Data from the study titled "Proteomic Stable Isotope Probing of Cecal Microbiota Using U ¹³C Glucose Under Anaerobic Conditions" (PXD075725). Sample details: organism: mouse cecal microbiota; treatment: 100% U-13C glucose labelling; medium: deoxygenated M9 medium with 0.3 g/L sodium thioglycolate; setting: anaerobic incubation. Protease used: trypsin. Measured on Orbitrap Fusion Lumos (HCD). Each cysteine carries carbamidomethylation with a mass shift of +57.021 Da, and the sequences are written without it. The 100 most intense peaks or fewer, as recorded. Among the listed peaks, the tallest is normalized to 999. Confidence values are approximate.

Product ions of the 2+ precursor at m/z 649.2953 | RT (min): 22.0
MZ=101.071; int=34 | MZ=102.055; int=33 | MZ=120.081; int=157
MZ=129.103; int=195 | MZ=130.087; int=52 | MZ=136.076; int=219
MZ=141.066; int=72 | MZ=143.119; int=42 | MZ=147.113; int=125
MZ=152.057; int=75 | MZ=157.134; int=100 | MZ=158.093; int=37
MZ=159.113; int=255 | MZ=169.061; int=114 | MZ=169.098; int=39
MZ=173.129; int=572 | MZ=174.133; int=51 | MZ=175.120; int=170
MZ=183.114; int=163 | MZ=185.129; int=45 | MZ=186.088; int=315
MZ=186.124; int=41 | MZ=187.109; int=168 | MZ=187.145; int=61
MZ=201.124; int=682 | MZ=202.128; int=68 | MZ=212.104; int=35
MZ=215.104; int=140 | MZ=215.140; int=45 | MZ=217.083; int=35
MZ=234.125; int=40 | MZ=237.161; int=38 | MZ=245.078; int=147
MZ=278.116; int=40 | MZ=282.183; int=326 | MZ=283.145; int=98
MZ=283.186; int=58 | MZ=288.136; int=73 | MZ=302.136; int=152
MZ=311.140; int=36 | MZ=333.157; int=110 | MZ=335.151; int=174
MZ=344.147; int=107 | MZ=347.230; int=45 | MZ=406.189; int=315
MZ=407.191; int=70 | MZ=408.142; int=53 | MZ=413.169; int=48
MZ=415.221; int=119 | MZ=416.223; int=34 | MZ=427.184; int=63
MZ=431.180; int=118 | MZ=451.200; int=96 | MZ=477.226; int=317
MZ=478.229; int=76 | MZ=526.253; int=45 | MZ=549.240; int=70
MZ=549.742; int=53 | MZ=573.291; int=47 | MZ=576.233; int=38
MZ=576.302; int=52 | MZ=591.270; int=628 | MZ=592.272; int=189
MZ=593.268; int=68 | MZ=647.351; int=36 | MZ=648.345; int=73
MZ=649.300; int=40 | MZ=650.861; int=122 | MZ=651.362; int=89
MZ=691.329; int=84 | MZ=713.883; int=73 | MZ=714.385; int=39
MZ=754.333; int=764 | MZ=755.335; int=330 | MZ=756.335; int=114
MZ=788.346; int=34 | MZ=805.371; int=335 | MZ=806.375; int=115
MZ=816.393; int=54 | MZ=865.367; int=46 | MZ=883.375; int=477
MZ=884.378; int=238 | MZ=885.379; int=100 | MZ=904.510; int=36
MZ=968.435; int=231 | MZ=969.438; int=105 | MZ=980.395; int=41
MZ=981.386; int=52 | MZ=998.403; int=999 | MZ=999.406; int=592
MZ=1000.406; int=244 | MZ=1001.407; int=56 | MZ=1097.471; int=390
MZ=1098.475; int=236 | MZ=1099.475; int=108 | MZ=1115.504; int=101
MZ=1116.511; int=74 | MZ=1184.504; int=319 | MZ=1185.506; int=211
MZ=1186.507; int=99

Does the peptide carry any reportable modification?
None to report.

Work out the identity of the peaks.
102.055 = imm. E | 136.076 = imm. Y | 158.093 = y(1)-NH3 | 159.113 = internal SV-CO | 169.098 = internal SV-H2O | 173.129 = a(2) | 174.133 = a(2) iso1 | 175.120 = y(1) | 183.114 = b(2)-H2O | 186.088 = internal NA | 187.109 = internal SV | 201.124 = b(2) | 202.128 = b(2) iso1 | 215.104 = internal VD | 217.083 = internal DE-CO | 245.078 = internal DE | 278.116 = internal YN | 282.183 = b(3)-H2O | 283.186 = b(3)-H2O iso1 | 302.136 = internal SVD | 335.151 = y(2) | 344.147 = internal VDE | 406.189 = y(3) | 407.191 = y(3) iso1 | 408.142 = internal DEY | 415.221 = b(4) | 416.223 = b(4) iso1 | 431.180 = internal SVDE | 477.226 = y(4) | 478.229 = y(4) iso1 | 526.253 = b(5)-H2O | 549.240 = y(9)++ | 549.742 = y(9)++ iso1 | 591.270 = y(5) | 592.272 = y(5) iso1 | 649.300 = precursor++ | 754.333 = y(6) | 755.335 = y(6) iso1 | 756.335 = y(6) iso2 | 865.367 = y(7)-H2O | 883.375 = y(7) | 884.378 = y(7) iso1 | 885.379 = y(7) iso2 | 980.395 = y(8)-H2O | 981.386 = y(8)-NH3 | 998.403 = y(8) | 999.406 = y(8) iso1 | 1000.406 = y(8) iso2 | 1001.407 = y(8) iso3 | 1097.471 = y(9) | 1098.475 = y(9) iso1 | 1099.475 = y(9) iso2 | 1184.504 = y(10) | 1185.506 = y(10) iso1 | 1186.507 = y(10) iso2

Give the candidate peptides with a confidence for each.
1. ISVDEYNAACR - 99%

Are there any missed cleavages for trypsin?
None were missed.

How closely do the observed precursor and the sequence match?
That is an error of -0.6 ppm, since the calculated m/z is 649.2957.